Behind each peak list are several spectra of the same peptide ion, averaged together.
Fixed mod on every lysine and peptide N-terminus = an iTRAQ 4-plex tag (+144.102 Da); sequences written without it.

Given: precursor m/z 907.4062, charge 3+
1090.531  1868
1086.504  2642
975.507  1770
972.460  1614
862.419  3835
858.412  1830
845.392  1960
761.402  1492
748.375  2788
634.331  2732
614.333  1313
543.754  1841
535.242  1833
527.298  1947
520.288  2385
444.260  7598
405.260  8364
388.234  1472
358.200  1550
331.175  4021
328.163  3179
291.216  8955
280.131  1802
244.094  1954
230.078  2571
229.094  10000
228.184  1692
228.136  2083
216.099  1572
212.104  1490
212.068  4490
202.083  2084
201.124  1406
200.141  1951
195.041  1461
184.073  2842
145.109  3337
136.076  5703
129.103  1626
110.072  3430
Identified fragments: y1 +K (291.22) | y2 +N (405.26) | y3 +D (520.29) | y4 +N (634.33) | y5 +N (748.38) | y6 +N (862.42) | y7 +L (975.51) | y8 +D (1090.53) | b2 +GE (331.18) | b3 +I (444.26) | y2-NH3 (388.23) | y6-NH3 (845.39) | b4-H2O (527.30) | b5-H3PO4 (614.33) | b6-H3PO4 (761.40) | int NS-H2O (184.07) | int NI-CO (200.14) | int NS (202.08) | int NI (228.14) | int NN (229.09) | int DN (230.08) | tag ion (145.11)
Call: GEITS[+79.9663]FDNNINNSDLNNNDNK 50%; or GEIT[+79.9663]SFDNNINNSDLNNNDNK 45%
Same sequence; the site is what is uncertain.

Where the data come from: Biological source: Plasmodium falciparum. Fragmentation was done with HCD.